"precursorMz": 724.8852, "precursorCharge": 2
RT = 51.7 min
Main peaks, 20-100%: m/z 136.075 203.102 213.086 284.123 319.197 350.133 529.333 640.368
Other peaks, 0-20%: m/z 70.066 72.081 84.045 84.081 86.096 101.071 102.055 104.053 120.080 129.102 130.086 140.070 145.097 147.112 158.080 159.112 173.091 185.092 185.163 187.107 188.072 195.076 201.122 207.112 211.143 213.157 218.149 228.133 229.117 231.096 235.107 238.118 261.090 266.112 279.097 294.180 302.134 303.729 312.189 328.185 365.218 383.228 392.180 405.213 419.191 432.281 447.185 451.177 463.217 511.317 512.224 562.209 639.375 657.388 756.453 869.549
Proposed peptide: ETAYDLVQPLTAK
Assignment confidence: almost certain
Mods: none
Chemical formula: C65H105N15O22
Monoisotopic mass: 1447.7559 Da
Mass error: -0.0 ppm
Cleavages seen: 10 of 12
Order not shown by the fragments: E1-T2, Y4-D5
Ions assigned: 147.11 y_1 | 218.15 y_2 | 319.20 y_3 | 432.28 y_4 | 529.33 y_5 | 657.39 y_6 | 756.45 y_7 | 869.55 y_8 | 231.10 b_2 | 302.13 b_3 | 129.10 y_1-H2O | 130.09 y_1-NH3 | 201.12 y_2-NH3 | 511.32 y_5-H2O | 639.38 y_6-H2O | 640.37 y_6-NH3 | 213.09 b_2-H2O | 284.12 b_3-H2O | 447.19 b_4-H2O | 562.21 b_5-H2O | 102.06 a_1 | 203.10 a_2 | 145.10 int. TA-CO | 173.09 int. TA | 185.16 int. LV-CO | 207.11 int. AY-CO | 211.14 int. PL | 213.16 int. LV | 228.13 int. VQ | 229.12 int. DL | 235.11 int. AY | 279.10 int. YD | 294.18 int. PLT-H2O | 312.19 int. PLT | 328.19 int. DLV | 350.13 int. AYD | 383.23 int. PLTA | 392.18 int. YDL | 463.22 int. AYDL | 70.07 immonium P | 72.08 immonium V | 84.05 immonium E-H2O | 84.08 immonium K-NH3 | 86.10 immonium L/I | 101.07 immonium Q | 136.08 immonium Y

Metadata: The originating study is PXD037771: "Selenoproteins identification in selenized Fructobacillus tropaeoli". Source organism: Fructobacillus tropaeoli. Recorded for this sample: strain: CRL 2034; material: cell-free extract; medium: MRSf; time: 24 h growth; extract: size-exclusion chromatography selenium peak fraction, trypsin digest. Proteolysis was carried out with trypsin. Instrument used: Q Exactive HF. Fragmentation used: HCD.